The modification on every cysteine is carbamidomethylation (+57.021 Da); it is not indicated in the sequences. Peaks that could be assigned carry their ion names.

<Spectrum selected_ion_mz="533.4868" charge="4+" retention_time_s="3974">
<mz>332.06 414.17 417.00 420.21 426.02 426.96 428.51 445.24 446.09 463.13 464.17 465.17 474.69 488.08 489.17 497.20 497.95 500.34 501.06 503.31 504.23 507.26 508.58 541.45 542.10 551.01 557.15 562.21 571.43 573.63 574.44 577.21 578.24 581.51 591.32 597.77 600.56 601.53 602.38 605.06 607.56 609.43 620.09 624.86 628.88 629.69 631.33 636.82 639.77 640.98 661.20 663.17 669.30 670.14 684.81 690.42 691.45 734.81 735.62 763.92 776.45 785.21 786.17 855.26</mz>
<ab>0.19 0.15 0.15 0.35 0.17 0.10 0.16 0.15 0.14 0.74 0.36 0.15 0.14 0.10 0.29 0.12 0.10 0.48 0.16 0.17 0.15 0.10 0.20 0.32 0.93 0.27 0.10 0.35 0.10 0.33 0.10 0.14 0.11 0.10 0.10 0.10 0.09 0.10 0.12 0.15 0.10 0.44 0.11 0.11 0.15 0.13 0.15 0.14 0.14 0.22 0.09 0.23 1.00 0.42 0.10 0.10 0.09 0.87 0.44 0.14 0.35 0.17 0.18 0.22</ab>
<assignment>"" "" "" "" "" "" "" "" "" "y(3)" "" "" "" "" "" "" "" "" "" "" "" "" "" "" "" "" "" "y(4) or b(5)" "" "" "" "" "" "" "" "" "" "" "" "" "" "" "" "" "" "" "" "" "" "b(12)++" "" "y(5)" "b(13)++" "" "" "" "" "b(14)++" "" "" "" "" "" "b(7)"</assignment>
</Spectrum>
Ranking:
#1 DSNNMRHPLTGGGMTVCFH, probability 90%
Modified residues: only the fixed ones; Theoretical neutral mass: 2129.9193 Da; Precursor error: -0.6 ppm; Bond coverage: 5 of 18; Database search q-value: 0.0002; Protein's organism: Schizosaccharomyces pombe

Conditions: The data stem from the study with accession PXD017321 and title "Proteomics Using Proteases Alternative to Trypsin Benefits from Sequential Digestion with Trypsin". Sample from Schizosaccharomyces pombe OY26. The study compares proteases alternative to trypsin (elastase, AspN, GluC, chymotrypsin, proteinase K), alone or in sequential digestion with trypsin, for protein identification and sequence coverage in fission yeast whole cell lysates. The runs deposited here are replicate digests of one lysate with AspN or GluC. Sample conditions: strain: oy26; material: whole cell lysate; extract: in-gel digest with AspN. The peptides result from digestion with Asp-N. Acquisition: CID on LTQ Orbitrap Elite. Low-resolution MS/MS; allow 0.5 m/z on fragment masses.